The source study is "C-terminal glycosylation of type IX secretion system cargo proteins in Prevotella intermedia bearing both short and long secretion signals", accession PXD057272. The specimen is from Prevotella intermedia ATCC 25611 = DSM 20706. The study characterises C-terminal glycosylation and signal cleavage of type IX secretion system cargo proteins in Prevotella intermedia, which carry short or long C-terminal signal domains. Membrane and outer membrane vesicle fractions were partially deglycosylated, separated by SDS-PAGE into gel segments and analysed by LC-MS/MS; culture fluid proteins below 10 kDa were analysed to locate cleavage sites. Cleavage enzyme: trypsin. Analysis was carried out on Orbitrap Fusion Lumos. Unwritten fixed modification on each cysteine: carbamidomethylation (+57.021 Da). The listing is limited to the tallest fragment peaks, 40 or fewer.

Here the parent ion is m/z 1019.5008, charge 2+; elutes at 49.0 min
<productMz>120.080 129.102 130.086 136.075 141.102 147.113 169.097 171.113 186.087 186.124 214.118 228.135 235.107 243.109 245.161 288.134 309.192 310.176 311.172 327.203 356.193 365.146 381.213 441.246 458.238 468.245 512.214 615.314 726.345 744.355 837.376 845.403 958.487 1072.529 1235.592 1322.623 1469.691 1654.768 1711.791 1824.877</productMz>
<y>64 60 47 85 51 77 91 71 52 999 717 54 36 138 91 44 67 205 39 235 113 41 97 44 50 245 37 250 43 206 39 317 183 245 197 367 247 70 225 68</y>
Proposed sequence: NVLGGQFSYNLTEFSAYK (0.99)
Modifications: none; Elemental formula: C94H136N22O29; Monoisotopic mass: 2036.9844 Da; Intensity explained: 94%; Bond coverage: 16 of 17; Stretches of unproven order: N1-V2
Fragment matches: a2 at 186.124, b2 at 214.118, y11 at 1322.623, y7 at 845.403, y5 at 615.314, y12 at 1469.691, y9 at 1072.529, y4 at 468.245, b3 at 327.203, y15 at 1711.791, y6 at 744.355, y2 at 310.176, y10 at 1235.592, y8 at 958.487, GGQ internal at 243.109, LGGQ internal at 356.193, y3 at 381.213, imm(Y) at 136.075, y1 at 147.113, LG internal at 171.113, y14 at 1654.768, y16 at 1824.877, b3-H2O at 309.192, imm(F) at 120.080, y1-H2O at 129.102, NL internal at 228.135, GQ internal at 186.087, y1-NH3 at 130.086, b5 at 441.246, y6-H2O at 726.345, SYN internal at 365.146, FSYN internal at 512.214, FS internal at 235.107